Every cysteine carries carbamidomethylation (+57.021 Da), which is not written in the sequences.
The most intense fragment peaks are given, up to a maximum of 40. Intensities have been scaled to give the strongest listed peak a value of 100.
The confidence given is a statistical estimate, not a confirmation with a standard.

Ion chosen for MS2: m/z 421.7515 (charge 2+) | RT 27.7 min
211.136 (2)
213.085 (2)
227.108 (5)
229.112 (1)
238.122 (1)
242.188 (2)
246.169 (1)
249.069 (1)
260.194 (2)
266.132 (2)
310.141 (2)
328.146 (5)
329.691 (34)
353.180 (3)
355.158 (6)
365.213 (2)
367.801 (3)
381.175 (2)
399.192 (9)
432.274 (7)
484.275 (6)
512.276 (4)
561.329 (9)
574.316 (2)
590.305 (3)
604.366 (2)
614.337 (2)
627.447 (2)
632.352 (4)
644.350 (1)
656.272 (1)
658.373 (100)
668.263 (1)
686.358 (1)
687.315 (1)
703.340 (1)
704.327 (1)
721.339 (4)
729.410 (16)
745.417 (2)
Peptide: IAPETAIK, 0.99
Bonds covered: 6 of 7
Observed mass: 841.488 Da
Residues the ladder does not order: I7-K8
Ions assigned: 260.194 -> y2 | 432.274 -> y4 | 561.329 -> y5 | 658.373 -> y6 | 329.691 -> y6++ | 729.410 -> y7 | 365.213 -> y7++ | 512.276 -> b5 | 484.275 -> a5 | 328.146 -> int PET

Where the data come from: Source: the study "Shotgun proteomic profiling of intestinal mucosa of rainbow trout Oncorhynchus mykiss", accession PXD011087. The specimen is from Oncorhynchus mykiss. Proteolysis: trypsin. Acquisition was done on TripleTOF 5600.